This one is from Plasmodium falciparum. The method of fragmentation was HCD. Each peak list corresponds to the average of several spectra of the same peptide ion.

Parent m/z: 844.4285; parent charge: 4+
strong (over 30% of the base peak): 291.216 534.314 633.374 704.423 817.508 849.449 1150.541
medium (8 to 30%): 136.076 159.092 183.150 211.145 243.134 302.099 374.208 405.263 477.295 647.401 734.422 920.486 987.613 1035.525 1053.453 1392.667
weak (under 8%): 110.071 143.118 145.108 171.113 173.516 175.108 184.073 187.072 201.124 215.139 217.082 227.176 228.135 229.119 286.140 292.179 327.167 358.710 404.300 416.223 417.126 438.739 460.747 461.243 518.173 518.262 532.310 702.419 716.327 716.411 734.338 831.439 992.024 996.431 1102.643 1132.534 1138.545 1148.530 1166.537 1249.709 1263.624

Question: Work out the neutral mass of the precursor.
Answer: Evaluating 4 × (m/z − 1.00728) gives 3373.685 Da.

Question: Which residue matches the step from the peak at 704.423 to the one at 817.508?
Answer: The gap is 113.085, which matches leucine or isoleucine (L/I), residue mass 113.084.

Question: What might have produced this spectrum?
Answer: [iTRAQ4plex]-FIEVTDADDLEPIYSGSEFDGILGLGWK[iTRAQ4plex]
Probability: 0.99

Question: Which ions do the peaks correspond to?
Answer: y5 (704.42), b9 (1150.54), y1 (291.22), b4 (633.37), y6 (817.51), b6 (849.45), y2 (477.30), int. PI-28 (183.15), int. PI (211.15), y4 (647.40), Y immonium (136.08), b11 (1392.67), b5 (734.42), b7 (920.49), int. IE (243.13), int. DAD (302.10), W immonium (159.09), int. PIY (374.21), b2 (405.26), y8 (987.61), int. VT (201.12), b5-18 (716.41), b10 (1263.62), b1 (292.18), int. TD (217.08), int. EV (229.12), int. PIYS (461.24), y9 (1102.64), int. DA (187.07), int. DADD (417.13), y17^2 (992.02), int. GI-28 (143.12), intact tag (145.11), int. GI (171.11), int. IE-28 (215.14), y10 (1249.71), b6-18 (831.44), int. GLG (228.14), b9-18 (1132.53), int. DGI (286.14), int. PIYSG (518.26), int. IL (227.18)